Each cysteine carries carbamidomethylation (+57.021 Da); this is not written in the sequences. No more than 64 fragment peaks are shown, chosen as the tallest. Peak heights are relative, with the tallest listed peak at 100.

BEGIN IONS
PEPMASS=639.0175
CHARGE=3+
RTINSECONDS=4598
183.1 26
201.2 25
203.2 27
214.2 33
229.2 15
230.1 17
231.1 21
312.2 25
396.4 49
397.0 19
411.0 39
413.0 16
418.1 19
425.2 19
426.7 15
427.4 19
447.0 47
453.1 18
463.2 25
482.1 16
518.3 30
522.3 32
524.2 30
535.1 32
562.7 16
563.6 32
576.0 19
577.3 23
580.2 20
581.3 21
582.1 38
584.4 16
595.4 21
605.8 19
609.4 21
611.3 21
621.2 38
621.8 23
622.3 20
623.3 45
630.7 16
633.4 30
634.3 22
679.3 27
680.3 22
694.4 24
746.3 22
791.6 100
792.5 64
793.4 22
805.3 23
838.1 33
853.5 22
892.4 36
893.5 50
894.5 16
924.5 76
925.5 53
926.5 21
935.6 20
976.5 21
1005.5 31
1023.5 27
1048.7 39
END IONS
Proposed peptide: CLHIVTEAVTPLGTYLK, probability 99%
Modified residues: only the fixed ones | Calculated monoisotopic mass: 1914.0285 Da | Mass error: +1.1 ppm | Matched intensity: 41% | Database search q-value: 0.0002 | Protein: N-terminal kinase-like protein (Scyl1, Q9EQC5) | Order taken from the database: C1-H3, I4-V5, T6-E7, G13-K17
Peak assignments: y5 at 581.3, y6 +L at 694.4, y7 +P at 791.6, y7^2+ at 396.4, y8 +T at 892.4, y8^2+ at 447.0, b3 +CLH at 411.0, b5 +IV at 623.3, b5^2+ at 312.2, b7 +TE at 853.5, b7^2+ at 427.4, b8 +A at 924.5, b8^2+ at 463.2, b9 +V at 1023.5, b10^2+ +T at 562.7, b11^2+ +P at 611.3, y4 or b4 at 524.2, y7 iso1 at 792.5, b8 iso1 at 925.5

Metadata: Sample: Mus musculus. Sample details: material: oncogene-expressing (E1A, HRas G12V) mouse embryonic fibroblasts; genotype: Rnf144b knockdown (shRNA); medium: DMEM with 10% FBS. Cleaved with trypsin. The measurements used Orbitrap Eclipse as the mass spectrometer and HCD for fragmentation. Fragment m/z values are accurate only to about 0.5.